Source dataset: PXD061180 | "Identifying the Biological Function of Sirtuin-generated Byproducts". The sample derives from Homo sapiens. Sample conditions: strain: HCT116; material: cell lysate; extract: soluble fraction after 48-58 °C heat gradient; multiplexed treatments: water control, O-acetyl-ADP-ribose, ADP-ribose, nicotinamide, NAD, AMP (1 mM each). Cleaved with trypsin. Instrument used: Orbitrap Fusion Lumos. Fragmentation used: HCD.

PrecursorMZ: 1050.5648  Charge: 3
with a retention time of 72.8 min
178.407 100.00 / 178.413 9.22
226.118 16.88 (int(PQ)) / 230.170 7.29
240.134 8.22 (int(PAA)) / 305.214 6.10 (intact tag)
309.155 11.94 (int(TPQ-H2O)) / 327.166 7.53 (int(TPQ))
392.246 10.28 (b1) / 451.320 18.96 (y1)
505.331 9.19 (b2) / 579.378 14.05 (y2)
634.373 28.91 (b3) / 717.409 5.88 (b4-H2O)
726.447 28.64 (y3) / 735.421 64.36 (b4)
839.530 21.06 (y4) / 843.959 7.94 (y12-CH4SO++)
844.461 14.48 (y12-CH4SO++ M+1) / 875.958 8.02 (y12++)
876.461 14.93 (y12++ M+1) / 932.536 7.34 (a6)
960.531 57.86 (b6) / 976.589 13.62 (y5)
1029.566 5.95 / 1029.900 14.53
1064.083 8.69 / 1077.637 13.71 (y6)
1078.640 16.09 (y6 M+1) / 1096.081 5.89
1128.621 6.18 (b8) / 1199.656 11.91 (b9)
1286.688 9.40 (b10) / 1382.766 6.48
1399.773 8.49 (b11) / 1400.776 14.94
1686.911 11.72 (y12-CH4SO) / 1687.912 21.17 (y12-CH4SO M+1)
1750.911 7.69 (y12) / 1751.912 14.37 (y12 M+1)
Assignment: [+304.2071]-SLETPQPAASLPDNTM[+15.9949]VTHLFQK[+304.2071]
How sure: near certain
Not ruled out: none in contention
Modified residues: a TMTpro tag on the N-terminus, oxidation on M16 and a TMTpro tag on K23
Elemental formula: C127[13C]14H227N31[15N]4O43S
Monoisotopic mass: 3148.6724 Da
Precursor mass error: +0.1 ppm
Share of listed intensity explained: 74%
Bonds covered: 15 of 22
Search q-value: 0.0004
Source protein: Serine/threonine-protein phosphatase 6 regulatory subunit 2 (PPP6R2, O75170)
Position in protein: 427-449
Species: Homo sapiens